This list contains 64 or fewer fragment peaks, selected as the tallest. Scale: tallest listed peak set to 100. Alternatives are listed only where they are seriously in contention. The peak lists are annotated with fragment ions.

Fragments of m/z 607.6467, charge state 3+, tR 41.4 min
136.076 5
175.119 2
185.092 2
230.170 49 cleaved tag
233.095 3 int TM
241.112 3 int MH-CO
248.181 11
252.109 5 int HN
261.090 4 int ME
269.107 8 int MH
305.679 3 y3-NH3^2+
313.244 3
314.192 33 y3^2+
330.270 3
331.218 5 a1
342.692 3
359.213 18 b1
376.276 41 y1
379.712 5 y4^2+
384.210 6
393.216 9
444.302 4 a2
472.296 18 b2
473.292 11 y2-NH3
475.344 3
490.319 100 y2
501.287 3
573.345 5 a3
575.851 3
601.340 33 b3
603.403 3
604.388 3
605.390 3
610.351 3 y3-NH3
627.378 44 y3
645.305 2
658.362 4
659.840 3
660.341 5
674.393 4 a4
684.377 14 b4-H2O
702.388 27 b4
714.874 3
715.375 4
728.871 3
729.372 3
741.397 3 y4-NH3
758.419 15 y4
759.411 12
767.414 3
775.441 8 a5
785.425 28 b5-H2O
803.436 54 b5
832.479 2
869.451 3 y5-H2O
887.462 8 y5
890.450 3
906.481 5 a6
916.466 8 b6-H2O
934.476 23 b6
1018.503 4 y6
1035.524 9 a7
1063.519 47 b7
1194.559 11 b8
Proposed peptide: [TMT6plex]-EIETTMEMHNK[TMT6plex] - 0.99
PTMs: a TMT 6/10/11-plex tag on the N-terminus and a TMT 6/10/11-plex tag on K11
Theoretical neutral mass: 1819.9214 Da
Mass error: -1.7 ppm
Bond coverage: 10 of 10
Residues the ladder does not order: none

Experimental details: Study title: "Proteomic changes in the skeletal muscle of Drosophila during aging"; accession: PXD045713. The origin of the sample is Drosophila melanogaster. Proteolysis was carried out with trypsin. Tandem mass spectra were obtained on Orbitrap Fusion by means of HCD fragmentation.